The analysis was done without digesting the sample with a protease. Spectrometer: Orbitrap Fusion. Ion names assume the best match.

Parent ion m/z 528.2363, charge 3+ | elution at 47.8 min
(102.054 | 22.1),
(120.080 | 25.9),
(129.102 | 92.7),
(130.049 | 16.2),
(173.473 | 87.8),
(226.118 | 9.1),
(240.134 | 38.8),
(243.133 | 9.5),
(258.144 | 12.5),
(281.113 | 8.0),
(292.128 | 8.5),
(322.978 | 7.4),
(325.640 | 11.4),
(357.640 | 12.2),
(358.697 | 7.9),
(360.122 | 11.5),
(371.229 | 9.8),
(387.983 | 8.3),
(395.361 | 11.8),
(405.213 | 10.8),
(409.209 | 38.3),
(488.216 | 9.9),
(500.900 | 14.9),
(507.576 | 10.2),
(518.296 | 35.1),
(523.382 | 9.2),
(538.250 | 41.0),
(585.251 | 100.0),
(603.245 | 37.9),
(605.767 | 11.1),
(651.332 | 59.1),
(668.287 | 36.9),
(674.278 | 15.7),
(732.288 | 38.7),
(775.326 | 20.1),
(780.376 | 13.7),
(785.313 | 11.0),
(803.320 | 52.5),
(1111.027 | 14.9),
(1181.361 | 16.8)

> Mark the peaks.
102.054 [a1], 120.080 [F immonium], 130.049 [b1], 240.134 [internal EK-H2O], 243.133 [internal EI], 258.144 [internal EK], 281.113 [y2], 357.640 [b6-H2O 2+], 360.122 [internal PDM[+15.9949]], 371.229 [internal IEK], 405.213 [internal EKF], 409.209 [y3], 488.216 [internal KPDM[+15.9949]], 518.296 [internal IEKF], 538.250 [y4], 585.251 [b5], 605.767 [y10 2+], 651.332 [y5], 668.287 [b6-CH4SO], 732.288 [b6], 775.326 [a7], 780.376 [y6], 785.313 [b7-H2O], 803.320 [b7]

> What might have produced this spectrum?
  [+42.0106]-SDKPDM[+15.9949]AEIEKFD | 0.99

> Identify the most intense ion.
The signal at m/z 585.251 is annotated b5: the first 5 residues (SDKPD), charge 1+.

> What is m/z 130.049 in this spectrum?
Ion: b1. m/z: 130.049. Corresponds to the first residue (S), charge 1+.

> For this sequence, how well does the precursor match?
A theoretical m/z of 528.2362 puts the error at +0.1 ppm.